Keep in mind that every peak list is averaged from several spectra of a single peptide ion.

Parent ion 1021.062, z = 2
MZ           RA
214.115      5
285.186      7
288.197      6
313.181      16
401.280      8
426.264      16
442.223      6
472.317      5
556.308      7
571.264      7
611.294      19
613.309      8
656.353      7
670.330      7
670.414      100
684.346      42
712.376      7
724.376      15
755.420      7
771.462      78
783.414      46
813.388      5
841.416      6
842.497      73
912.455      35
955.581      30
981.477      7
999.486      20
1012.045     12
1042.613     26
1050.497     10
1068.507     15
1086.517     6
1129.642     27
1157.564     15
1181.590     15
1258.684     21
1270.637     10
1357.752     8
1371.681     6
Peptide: AAAVIEEVESSLATPTALLR
Estimated probability: 99%
Competing matches: none
Modified residues: none
Elemental formula: C89H153N23O31
Calculated mass: 2040.1103 Da
Bonds covered: 14 of 19
Residues the ladder does not order: P15-T16, L19-R20
Peak identities:
y2 288.20
y3 401.28
y4 472.32
y6 670.41
y7 771.46
y8 842.50
y9 955.58
y10 1042.61
y11 1129.64
y12 1258.68
y13 1357.75
b3 214.12
b4 313.18
b5 426.26
b7 684.35
b8 783.41
b9 912.46
b10 999.49
b11 1086.52
b13 1270.64
b14 1371.68
b10-H2O 981.48
b11-H2O 1068.51
b12-H2O 1181.59
a4 285.19
a7 656.35
a8 755.42
p-H2O 2+ 1012.05

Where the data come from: The biological material was derived from Zea mays. The data were collected using CID fragmentation.